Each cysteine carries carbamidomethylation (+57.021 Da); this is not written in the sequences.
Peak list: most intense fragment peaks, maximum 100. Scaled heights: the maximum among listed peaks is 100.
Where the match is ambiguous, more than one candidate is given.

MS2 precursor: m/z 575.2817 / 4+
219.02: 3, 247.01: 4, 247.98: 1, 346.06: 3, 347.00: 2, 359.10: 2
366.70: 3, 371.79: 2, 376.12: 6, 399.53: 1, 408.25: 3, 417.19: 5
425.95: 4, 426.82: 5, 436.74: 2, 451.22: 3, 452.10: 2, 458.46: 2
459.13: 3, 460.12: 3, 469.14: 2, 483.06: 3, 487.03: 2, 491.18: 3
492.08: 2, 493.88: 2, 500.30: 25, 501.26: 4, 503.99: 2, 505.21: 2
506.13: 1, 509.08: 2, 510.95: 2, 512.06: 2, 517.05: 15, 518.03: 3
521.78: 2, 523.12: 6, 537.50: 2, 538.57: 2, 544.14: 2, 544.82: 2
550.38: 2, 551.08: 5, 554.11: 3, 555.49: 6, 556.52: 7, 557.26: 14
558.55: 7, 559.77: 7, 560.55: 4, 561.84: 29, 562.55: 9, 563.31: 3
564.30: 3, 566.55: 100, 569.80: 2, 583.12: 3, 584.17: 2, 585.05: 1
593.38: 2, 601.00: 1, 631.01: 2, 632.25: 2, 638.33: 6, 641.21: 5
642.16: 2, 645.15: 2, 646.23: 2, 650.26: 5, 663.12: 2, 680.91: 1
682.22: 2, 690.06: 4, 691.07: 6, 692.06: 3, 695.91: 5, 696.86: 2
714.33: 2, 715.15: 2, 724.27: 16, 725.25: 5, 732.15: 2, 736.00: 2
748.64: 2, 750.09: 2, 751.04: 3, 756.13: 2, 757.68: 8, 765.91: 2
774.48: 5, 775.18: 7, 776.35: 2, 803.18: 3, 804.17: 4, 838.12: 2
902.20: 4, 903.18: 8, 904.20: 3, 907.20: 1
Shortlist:
1) EKYDLTTGDYLFTPAGDVHR | 0.99
Mods: none
Chemical formula: C103H152N26O34
Monoisotopic mass: 2297.0964 Da
Intensity explained: 14%
Bonds covered: 3 of 19
Measured neutral mass: 2297.098 Da
Order taken from the database: E1-T6, T7-Y10, F12-R20
Fragment matches:
- 500.30: y9++
- 517.05: y14+++
- 557.26: y10++
- 724.27: y13++ or b12++

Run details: The proteins had been digested by trypsin. For these spectra the fragmentation method was CID. Low-resolution MS/MS; allow 0.5 m/z on fragment masses.